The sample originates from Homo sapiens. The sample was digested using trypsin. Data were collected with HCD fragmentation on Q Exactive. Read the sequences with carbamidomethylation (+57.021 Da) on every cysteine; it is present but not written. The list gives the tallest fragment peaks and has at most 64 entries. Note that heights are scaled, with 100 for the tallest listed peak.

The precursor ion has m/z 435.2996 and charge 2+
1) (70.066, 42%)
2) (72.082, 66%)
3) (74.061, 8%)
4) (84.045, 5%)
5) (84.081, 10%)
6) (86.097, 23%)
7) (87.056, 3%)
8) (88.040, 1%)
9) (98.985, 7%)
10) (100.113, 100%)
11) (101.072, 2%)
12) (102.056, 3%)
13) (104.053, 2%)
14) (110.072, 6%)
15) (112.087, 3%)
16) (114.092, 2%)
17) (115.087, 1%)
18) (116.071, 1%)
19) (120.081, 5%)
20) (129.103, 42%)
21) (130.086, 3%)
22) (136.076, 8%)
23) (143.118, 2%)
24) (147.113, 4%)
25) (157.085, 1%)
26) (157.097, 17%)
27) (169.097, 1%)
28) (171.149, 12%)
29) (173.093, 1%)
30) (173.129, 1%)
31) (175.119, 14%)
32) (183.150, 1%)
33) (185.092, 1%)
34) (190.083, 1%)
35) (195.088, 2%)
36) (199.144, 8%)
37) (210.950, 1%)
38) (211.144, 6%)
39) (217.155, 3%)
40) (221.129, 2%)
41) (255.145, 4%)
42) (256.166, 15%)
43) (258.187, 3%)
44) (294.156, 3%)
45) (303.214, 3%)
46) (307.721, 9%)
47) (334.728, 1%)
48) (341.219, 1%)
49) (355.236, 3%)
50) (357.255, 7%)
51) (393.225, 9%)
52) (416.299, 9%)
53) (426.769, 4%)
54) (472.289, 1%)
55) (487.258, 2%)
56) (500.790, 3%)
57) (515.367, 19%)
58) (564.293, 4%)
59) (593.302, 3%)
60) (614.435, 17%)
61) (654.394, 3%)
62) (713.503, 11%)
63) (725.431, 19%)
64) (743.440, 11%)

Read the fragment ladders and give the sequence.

Precursor at m/z 435.2996 and 2+, hence neutral mass 868.585 Da.

The y series goes from the C-terminus, and its starting value is water plus a proton (19.018):
y1 175.119: +156.101 = R
y2 303.214: +128.095 = K
y3 416.299: +113.085 = L/I
y4 515.367: +99.068 = V
y5 614.435: +99.068 = V
y6 713.503: +99.068 = V
MH+ exceeds the last y ion by 156.09, corresponding to a gap that could be R, or G + V

Beginning at a proton (1.007), read the b ions from the N-terminus:
b ion 157.097: +156.090 = a gap that could be R, or G + V
b ion 256.166: +99.069 = V
b ion 355.236: +99.070 = V

Together the steps give [gap 156.090]VVVLKR, with each open stretch written as its mass. L is written for L/I.

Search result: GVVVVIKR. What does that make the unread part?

GV weighs 156.090, for the gap of 156.090.
The peptide's calculated mass is 868.586 Da.

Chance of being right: 0.99
Ion assignments: imm V (72.082), imm K-NH3 (84.081), imm L/I (86.097), imm R-NH3 (112.087), a2 (129.103), b2 (157.097), internal VV-CO (171.149), y1 (175.119), internal VV (199.144), b3 (256.166), y4^2 (258.187), y2 (303.214), y5^2 (307.721), b4 (355.236), y6^2 (357.255), y3 (416.299), y4 (515.367), y5 (614.435), y6 (713.503)